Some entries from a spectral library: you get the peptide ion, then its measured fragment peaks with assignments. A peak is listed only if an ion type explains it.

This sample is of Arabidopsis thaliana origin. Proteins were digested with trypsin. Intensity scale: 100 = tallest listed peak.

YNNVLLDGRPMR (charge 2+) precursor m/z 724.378
    175.118 / 34 [y1]
    250.117 / 9 [a2]
    278.112 / 68 [b2]
    328.162 / 8 [internal NNV]
    392.154 / 44 [b3]
    403.210 / 38 [y3]
    463.227 / 16 [a4]
    491.224 / 15 [b4]
    599.309 / 17 [y5-NH3]
    616.326 / 100 [y5]
    714.325 / 43 [y6-NH3]
    715.862 / 37 [p-NH3^2]
    827.416 / 50 [y7-NH3]
    832.420 / 12 [b7]
    940.497 / 57 [y8-NH3]
Estimated confidence: very strong

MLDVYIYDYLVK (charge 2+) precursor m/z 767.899
    147.111 / 25 [y1]
    217.136 / 87 [a2]
    245.131 / 28 [b2]
    246.180 / 8 [y2]
    328.186 / 7 [internal LDV]
    360.157 / 98 [b3]
    378.165 / 25 [internal DVY]
    392.179 / 16 [internal IYD]
    431.231 / 15 [a4]
    442.160 / 8 [internal YDY]
    459.226 / 7 [b4]
    491.247 / 8 [internal LDVY]
    522.328 / 22 [y4]
    555.244 / 21 [internal YIYD]
    637.355 / 9 [y5]
    800.417 / 53 [y6]
    913.502 / 65 [y7]
    1076.562 / 100 [y8]
    1290.656 / 73 [y10]
Estimated confidence: very strong

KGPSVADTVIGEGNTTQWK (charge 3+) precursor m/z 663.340
    147.112 / 5 [y1]
    171.112 / 5 [internal VA]
    185.091 / 3 [internal PS]
    187.070 / 7 [internal AD]
    230.113 / 3 [internal TQ]
    300.154 / 2 [internal IGE]
    323.171 / 2 [y5-H2O^2]
    333.190 / 16 [y2]
    369.692 / 2 [b8-H2O^2]
    378.698 / 3 [b8^2]
    444.219 / 8 [y3-NH3]
    461.246 / 6 [y3]
    469.271 / 6 [b5]
    501.731 / 2 [y9-H2O^2]
    502.228 / 3 [y9-NH3^2]
    540.311 / 7 [b6]
    558.276 / 2 [y10-H2O^2]
    562.296 / 13 [y4]
    567.280 / 3 [y10^2]
    655.338 / 11 [b7]
    738.374 / 23 [b8-H2O]
    756.385 / 48 [b8]
    764.390 / 8 [b16^2]
    777.385 / 10 [y6]
    816.395 / 3 [y7-H2O]
    817.380 / 8 [y7-NH3]
    827.458 / 9 [a9]
    834.405 / 41 [y7]
    837.441 / 17 [b9-H2O]
    855.452 / 100 [b9]
    963.448 / 15 [y8]
    968.536 / 19 [b10]
    1002.455 / 6 [y9-H2O]
    1003.445 / 13 [y9-NH3]
    1020.468 / 83 [y9]
    1025.553 / 8 [b11]
    1133.553 / 22 [y10]
Estimated confidence: very strong

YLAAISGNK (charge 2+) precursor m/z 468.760
    147.112 / 9 [y1]
    173.127 / 3 [internal IS-CO]
    201.123 / 2 [internal IS]
    244.127 / 4 [y2-NH3]
    249.156 / 64 [a2]
    256.164 / 3 [internal LAA]
    261.155 / 14 [y2]
    277.151 / 21 [b2]
    318.176 / 11 [y3]
    348.191 / 6 [b3]
    405.207 / 28 [y4]
    518.293 / 17 [y5]
    589.325 / 19 [y6]
    660.365 / 100 [y7]
    773.442 / 7 [y8]
Estimated confidence: very strong

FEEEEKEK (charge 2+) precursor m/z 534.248
    147.113 / 7 [y1]
    249.124 / 78 [a2]
    258.145 / 7 [y2-H2O]
    276.158 / 6 [y2]
    277.118 / 46 [b2]
    404.251 / 18 [y3]
    406.161 / 6 [b3]
    662.341 / 24 [y5]
    773.368 / 12 [y6-H2O]
    791.378 / 100 [y6]
    920.423 / 56 [y7]
Estimated confidence: very strong